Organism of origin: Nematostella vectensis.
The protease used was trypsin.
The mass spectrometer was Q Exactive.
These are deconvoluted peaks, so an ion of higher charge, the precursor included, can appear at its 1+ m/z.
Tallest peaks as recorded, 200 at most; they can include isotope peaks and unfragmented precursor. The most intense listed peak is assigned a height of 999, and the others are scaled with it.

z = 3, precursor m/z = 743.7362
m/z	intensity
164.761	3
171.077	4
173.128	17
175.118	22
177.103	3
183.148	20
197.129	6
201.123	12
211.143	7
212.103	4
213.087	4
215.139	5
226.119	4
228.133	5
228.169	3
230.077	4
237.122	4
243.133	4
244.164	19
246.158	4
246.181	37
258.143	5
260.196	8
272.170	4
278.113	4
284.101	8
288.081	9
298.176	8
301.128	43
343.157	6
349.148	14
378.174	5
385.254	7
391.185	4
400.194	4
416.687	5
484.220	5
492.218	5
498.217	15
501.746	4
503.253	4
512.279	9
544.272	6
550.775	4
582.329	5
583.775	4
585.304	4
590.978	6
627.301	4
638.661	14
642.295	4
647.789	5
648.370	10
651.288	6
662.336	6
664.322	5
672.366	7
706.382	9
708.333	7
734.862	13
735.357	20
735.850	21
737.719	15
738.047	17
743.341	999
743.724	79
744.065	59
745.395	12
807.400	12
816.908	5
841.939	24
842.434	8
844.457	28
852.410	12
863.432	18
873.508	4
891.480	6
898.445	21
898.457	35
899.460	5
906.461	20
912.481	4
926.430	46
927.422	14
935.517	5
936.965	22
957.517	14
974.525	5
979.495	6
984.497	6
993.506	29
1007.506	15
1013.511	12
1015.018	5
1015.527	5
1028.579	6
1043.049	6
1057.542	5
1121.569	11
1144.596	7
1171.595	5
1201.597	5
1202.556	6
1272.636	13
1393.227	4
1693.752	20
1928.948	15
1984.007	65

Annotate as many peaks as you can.
246.181 (y2 +VK), 662.336 (y6), 912.481 (y8 +HI), 1013.511 (y9 +T), 550.775 (y10(2+) +S), 1201.597 (y11 +T), 1272.636 (y12 +A), 582.329 (b5), 745.395 (b6 +Y), 844.457 (b7 +V), 1028.579 (b9 +IA), 841.939 (b15(2+)), 891.480 (b16(2+) +V), 1984.007 (b18 +SD), 228.169 (y2-H2O), 175.118 (b3-H2O(2+)), 737.719 (precursor-H2O(3+)), 743.724 (precursor(3+)), 738.047 (precursor-H2O(3+) 13C), 744.065 (precursor(3+) 13C), 842.434 (b15(2+) 13C)

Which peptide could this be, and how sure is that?
RIPQSYVIATSTHIDVSDVK
Certainty: 0.99

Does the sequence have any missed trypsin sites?
After R1; 1 in total.